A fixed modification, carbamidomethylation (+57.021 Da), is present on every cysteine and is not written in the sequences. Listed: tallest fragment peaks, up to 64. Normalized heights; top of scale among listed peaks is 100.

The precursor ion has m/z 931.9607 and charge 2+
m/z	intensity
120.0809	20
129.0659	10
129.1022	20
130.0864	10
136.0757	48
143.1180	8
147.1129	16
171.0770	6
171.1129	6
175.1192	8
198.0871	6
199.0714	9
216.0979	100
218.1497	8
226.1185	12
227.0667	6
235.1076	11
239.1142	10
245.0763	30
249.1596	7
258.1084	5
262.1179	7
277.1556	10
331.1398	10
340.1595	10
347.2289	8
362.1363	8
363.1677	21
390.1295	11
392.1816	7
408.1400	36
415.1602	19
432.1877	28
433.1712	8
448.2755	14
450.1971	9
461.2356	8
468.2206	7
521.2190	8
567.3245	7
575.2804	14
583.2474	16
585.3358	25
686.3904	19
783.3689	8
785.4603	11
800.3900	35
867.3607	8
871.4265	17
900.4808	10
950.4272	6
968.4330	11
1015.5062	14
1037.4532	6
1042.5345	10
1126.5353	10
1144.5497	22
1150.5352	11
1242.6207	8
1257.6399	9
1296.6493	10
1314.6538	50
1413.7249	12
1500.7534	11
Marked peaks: 147.1129 y1, 347.2289 y3, 448.2755 y4, 585.3358 y5, 686.3904 y6, 900.4808 y8, 1015.5062 y9, 1144.5497 y10, 1257.6399 y11, 1314.6538 y12, 1413.7249 y13, 1500.7534 y14, 216.0979 b2, 363.1677 b3, 450.1971 b4, 129.1022 y1-H2O, 130.0864 y1-NH3, 567.3245 y5-H2O, 1126.5353 y10-H2O, 1296.6493 y12-H2O, 198.0871 b2-H2O, 199.0714 b2-NH3, 432.1877 b4-H2O, 433.1712 b4-NH3, 143.1180 internal-GI-CO, 171.1129 internal-GI, 227.0667 internal-ED-H2O, 235.1076 internal-FS, 239.1142 internal-TH, 245.0763 internal-ED, 262.1179 internal-NF, 340.1595 internal-THT, 120.0809 F immonium
Peptide call: TNFSVGIEDDVTHTSIK (prob. 0.99)
Mods: none | Chemical formula: C80H127N21O30 | Calculated mass: 1861.9058 Da | Error: +0.6 ppm | Order not fixed by the main ion series: T1-N2, D10-V11, S15-I16

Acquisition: The analysed material came from Treponema denticola ATCC 35405. Enzyme used for proteolysis: trypsin. Tandem mass spectra were obtained on Q Exactive.